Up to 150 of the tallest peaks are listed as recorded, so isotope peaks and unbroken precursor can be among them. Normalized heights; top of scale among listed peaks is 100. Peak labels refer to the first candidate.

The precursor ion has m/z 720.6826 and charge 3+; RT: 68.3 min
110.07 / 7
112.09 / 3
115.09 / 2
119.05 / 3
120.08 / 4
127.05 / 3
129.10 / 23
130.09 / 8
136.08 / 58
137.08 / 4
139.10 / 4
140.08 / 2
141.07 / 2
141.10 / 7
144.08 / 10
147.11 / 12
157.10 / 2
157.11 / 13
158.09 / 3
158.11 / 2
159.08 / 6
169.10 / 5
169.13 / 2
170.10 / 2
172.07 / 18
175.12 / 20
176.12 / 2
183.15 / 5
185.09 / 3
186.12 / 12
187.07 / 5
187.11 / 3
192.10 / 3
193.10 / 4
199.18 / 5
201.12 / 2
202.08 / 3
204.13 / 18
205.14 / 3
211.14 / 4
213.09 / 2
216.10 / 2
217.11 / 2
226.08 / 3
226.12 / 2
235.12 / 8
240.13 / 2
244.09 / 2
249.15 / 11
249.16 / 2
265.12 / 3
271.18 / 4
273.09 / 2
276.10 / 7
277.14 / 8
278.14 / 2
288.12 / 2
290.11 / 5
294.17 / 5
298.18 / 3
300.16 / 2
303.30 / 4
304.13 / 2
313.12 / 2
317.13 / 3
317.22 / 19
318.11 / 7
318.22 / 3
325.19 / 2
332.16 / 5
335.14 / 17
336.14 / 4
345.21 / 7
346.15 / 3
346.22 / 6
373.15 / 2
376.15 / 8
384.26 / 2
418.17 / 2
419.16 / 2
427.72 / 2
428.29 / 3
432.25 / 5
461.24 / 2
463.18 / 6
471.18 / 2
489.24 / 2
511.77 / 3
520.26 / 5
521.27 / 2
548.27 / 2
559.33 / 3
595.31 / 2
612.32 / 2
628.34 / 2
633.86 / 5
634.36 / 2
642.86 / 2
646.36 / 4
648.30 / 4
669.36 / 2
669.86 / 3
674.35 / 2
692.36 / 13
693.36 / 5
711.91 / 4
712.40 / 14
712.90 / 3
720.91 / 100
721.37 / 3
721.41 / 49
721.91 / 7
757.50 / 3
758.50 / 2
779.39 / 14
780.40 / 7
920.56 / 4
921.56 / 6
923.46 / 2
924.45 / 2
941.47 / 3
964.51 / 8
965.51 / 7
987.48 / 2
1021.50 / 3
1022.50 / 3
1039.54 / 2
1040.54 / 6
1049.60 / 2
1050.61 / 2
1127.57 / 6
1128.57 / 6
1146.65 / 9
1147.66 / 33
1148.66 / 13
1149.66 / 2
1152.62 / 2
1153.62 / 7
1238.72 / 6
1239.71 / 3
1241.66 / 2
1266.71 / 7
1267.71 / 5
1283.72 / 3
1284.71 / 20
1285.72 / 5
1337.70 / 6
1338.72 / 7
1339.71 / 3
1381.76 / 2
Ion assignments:
* 136.08 = imm Y
* 129.10 = y1-H2O
* 317.22 = y3
* 172.07 = b2
* 204.13 = y2
* 335.14 = b3
* 779.39 = y7
* 692.36 = y6
* 147.11 = y1
* 186.12 = y2-H2O
* 144.08 = a2
* 130.09 = y1-NH3
* 376.15 = PYD internal
* 964.51 = y8
* 1338.72 = y11 13C
* 780.40 = y7 13C
* 318.11 = b3-NH3
* 965.51 = y8 13C
* 1128.57 = y9 13C
* 1127.57 = y9
* 1337.70 = y11
* 463.18 = SPYD internal
* 693.36 = y6 13C
* 432.25 = y4
* 646.36 = PLYK(cam)S internal
* 137.08 = imm Y 13C
* 336.14 = b3 13C
* 298.18 = SPL internal
* 187.11 = y2-NH3
* 318.22 = y3 13C
* 317.13 = b3-H2O
* 559.33 = PLYK(cam) internal
* 669.86 = y11^2 13C
* 205.14 = y2 13C
* 419.16 = b4-NH3
* 489.24 = PYDI internal
* 669.36 = y11^2
* 461.24 = SPLY internal
* 674.35 = y6-H2O
* 595.31 = y5
* 418.17 = b4-H2O
* 288.12 = TGE internal
* 612.32 = y10-NH3^2
Leading candidate: NGYTGENSPLYK(cam)SPYDIGK, high
Modifications: carbamidomethylation on K12
Theoretical neutral mass: 2159.0171 Da
Intensity explained: 36%
Taxon: Mus musculus
Precursor neutral mass: 2159.026 Da
Stretches of unproven order: N1-G2, T4-S8, P9-L10

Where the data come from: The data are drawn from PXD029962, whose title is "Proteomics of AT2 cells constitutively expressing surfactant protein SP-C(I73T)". The sample under study is from Mus musculus. Experimental condition: strain: C57BL/6J; material: isolated lung alveolar type 2 cells; genotype: Sftpc I73T knock-in with Emc3 deletion in AT2 cells (I73T/CreERT;Emc3 flox/flox). Peptides were generated by digestion with trypsin. Recorded with HCD fragmentation (instrument: Q Exactive HF).